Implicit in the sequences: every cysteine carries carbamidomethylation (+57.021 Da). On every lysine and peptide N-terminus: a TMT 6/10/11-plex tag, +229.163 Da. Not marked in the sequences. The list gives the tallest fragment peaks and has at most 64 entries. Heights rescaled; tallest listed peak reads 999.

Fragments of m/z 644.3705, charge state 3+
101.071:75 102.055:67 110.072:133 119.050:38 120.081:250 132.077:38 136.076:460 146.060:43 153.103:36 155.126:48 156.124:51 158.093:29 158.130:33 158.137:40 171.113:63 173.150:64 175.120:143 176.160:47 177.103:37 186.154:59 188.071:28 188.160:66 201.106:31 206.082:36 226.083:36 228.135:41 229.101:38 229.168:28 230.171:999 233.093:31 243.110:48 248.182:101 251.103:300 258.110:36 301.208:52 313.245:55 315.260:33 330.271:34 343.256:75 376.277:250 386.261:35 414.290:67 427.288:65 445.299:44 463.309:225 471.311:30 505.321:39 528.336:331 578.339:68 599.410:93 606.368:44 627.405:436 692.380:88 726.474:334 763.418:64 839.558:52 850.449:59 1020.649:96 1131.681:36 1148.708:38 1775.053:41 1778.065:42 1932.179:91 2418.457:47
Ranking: {"IANVVINQSANDSK": "99%"}
Mods: only the fixed ones; Calculated monoisotopic mass: 1930.0889 Da; Error: +0.4 ppm; Protein match: TATA-binding protein-associated factor 172 (BTAF1, O14981); Precursor neutral mass: 1930.090 Da; Residues whose order the peaks leave open: N7-Q8
Peaks accounted for: imm. Q (101.07) | cleaved tag (230.17) | a1 (315.26) | b1 (343.26) | y1 (376.28) | b2 (414.29) | y2-H2O (445.30) | y2 (463.31) | b3 (528.34) | y3 (578.34) | a4 (599.41) | b4 (627.41) | y4 (692.38) | b5 (726.47) | y5 (763.42) | b6 (839.56) | y6 (850.45)

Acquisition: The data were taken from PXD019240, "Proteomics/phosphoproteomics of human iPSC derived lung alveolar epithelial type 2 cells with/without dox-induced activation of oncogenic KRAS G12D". The sample analysed here came from Homo sapiens. Proteins were cut into peptides with trypsin. The measurements were made on Q Exactive HF-X. These are deconvoluted peaks, so an ion of higher charge, the precursor included, can appear at its 1+ m/z.